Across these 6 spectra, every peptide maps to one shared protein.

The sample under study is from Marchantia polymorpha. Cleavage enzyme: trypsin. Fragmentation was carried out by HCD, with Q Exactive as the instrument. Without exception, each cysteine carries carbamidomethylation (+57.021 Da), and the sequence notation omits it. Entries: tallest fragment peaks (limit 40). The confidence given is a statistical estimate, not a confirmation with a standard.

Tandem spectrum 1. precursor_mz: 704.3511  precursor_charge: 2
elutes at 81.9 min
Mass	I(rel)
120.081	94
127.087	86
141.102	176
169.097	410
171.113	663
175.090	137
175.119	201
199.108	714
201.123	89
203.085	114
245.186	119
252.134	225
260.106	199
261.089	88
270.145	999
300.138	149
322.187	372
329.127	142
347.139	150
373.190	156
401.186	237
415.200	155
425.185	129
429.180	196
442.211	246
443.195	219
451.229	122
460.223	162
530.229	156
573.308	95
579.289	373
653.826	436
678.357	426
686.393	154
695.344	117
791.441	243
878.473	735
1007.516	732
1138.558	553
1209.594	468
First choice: TPAMESLVQEFR - almost certain, 99%
Assigned peaks:
120.081	imm. F
141.102	int. PA-CO
169.097	int. PA
171.113	a2
175.090	int. AM-CO
175.119	y1
199.108	b2
201.123	int. SL
203.085	int. AM
252.134	b3-H2O
261.089	int. ME
270.145	b3
300.138	int. PAM
322.187	y2
373.190	a4
401.186	b4
429.180	int. PAME
451.229	y3
530.229	b5
579.289	y4
653.826	y11(2+)
678.357	y5
695.344	precursor-H2O(2+)
791.441	y6
878.473	y7
1007.516	y8
1138.558	y9
1209.594	y10

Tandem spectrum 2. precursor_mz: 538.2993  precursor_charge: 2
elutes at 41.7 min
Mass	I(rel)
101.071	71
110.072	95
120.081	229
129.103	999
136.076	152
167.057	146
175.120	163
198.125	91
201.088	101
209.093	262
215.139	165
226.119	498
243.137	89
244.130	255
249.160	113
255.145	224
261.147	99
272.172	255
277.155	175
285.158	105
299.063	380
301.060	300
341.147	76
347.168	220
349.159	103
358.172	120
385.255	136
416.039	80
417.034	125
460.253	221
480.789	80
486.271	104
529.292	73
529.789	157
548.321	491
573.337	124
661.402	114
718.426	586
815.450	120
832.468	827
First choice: DKNGIYLPR - almost certain, 99%
Assigned peaks:
136.076	imm. Y
175.120	y1
226.119	b2-H2O
244.130	b2
249.160	int. IY-CO
255.145	y2-NH3
272.172	y2
277.155	int. IY
285.158	int. NGI
341.147	b3-NH3
358.172	b3
385.255	y3
480.789	y8(2+)
529.292	precursor-H2O(2+)
529.789	precursor-NH3(2+)
548.321	y4
661.402	y5
718.426	y6
815.450	y7-NH3
832.468	y7

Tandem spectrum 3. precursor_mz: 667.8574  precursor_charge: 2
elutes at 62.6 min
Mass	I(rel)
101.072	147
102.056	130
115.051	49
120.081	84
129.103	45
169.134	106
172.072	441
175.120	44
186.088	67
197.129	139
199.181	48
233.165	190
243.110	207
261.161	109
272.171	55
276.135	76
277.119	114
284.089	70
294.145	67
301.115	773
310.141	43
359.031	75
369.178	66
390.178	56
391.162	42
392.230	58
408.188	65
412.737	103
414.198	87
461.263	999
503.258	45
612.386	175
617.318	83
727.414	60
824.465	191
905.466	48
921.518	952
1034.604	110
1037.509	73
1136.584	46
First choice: NGELPPDAGVIPR - almost certain, 99%
Assigned peaks:
102.056	imm. E
172.072	b2
175.120	y1
272.171	y2
284.089	b3-NH3
301.115	b3
310.141	int. PPD
412.737	y8(2+)
414.198	b4
461.263	y9(2+)
612.386	y6
727.414	y7
824.465	y8
921.518	y9
1034.604	y10

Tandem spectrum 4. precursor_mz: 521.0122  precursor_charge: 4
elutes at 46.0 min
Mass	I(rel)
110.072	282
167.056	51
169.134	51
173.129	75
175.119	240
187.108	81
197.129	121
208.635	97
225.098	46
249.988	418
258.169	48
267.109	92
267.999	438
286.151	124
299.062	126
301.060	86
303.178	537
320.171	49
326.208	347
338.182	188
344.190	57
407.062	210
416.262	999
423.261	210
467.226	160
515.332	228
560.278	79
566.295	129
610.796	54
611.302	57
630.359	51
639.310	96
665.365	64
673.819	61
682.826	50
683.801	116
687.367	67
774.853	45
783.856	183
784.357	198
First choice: SLHEVVSTHETGSSDVLQR - almost certain, 99%
Assigned peaks:
110.072	imm. H
173.129	a2
175.119	y1
187.108	int. VS
208.635	y3(2+)
258.169	y4(2+)
267.109	int. HE
286.151	y2-NH3
303.178	y2
320.171	b3-H2O
338.182	b3
416.262	y3
467.226	b4
515.332	y4
560.278	b10(2+)
566.295	b5
610.796	b11(2+)
611.302	b11(2+) iso1
630.359	y5
639.310	b12(2+)
665.365	b6
673.819	b13-H2O(2+)
682.826	b13(2+)
774.853	b15-H2O(2+)
783.856	b15(2+)
784.357	b15(2+) iso1

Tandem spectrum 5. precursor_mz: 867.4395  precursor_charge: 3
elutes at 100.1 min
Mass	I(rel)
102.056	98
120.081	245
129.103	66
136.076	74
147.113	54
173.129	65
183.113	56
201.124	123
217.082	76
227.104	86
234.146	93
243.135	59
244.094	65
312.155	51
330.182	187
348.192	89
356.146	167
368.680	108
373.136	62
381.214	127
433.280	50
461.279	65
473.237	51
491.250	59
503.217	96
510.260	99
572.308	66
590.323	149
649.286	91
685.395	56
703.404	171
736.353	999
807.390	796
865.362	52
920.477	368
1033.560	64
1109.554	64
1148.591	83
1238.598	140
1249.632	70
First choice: VTFLELYNEEITDLLAPEEFSK - almost certain, 99%
Assigned peaks:
102.056	imm. E
120.081	imm. F
129.103	y1-H2O
136.076	imm. Y
147.113	y1
173.129	a2
183.113	b2-H2O
201.124	b2
217.082	int. TD
227.104	int. PE
234.146	y2
243.135	int. LE
244.094	int. NE
330.182	b3-H2O
348.192	b3
356.146	int. PEE
368.680	y6(2+)
373.136	int. NEE
381.214	y3
433.280	a4
461.279	b4
491.250	int. TFLE
503.217	int. PEEF
510.260	y4
572.308	b5-H2O
590.323	b5
685.395	b6-H2O
703.404	b6
736.353	y6
807.390	y7
920.477	y8
1033.560	y9
1109.554	b9
1148.591	y10
1238.598	b10
1249.632	y11

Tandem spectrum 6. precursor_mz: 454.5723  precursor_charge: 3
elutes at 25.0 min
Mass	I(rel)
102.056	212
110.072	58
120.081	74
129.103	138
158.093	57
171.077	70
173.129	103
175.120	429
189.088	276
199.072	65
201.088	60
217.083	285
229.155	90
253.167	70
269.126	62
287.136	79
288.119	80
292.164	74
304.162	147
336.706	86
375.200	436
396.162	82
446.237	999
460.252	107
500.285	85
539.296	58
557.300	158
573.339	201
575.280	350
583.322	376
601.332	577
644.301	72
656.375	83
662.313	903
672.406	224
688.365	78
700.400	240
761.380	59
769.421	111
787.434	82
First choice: LRETTVSEAAER - almost certain, 99%
Assigned peaks:
102.056	imm. E
158.093	y1-NH3
175.120	y1
189.088	int. SE-CO
199.072	int. SE-H2O
201.088	int. EA
217.083	int. SE
253.167	b2-NH3
287.136	y2-NH3
288.119	int. SEA
292.164	b5-H2O(2+)
304.162	y2
375.200	y3
446.237	y4
500.285	b4
573.339	a5
575.280	y5
583.322	b5-H2O
601.332	b5
644.301	y6-H2O
662.313	y6
672.406	a6
700.400	b6
761.380	y7
769.421	b7-H2O
787.434	b7

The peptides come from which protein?
Kinesin motor domain-containing protein (AXG93_4413s1040, A0A176W369).

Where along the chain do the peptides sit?
NGELPPDAGVIPR (119-131), VTFLELYNEEITDLLAPEEFSK (151-172), DKNGIYLPR (392-400), SLHEVVSTHETGSSDVLQR (603-621), LRETTVSEAAER (760-771), TPAMESLVQEFR (969-980).

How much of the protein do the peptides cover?
Together they cover 87 out of 1016 residues (9%).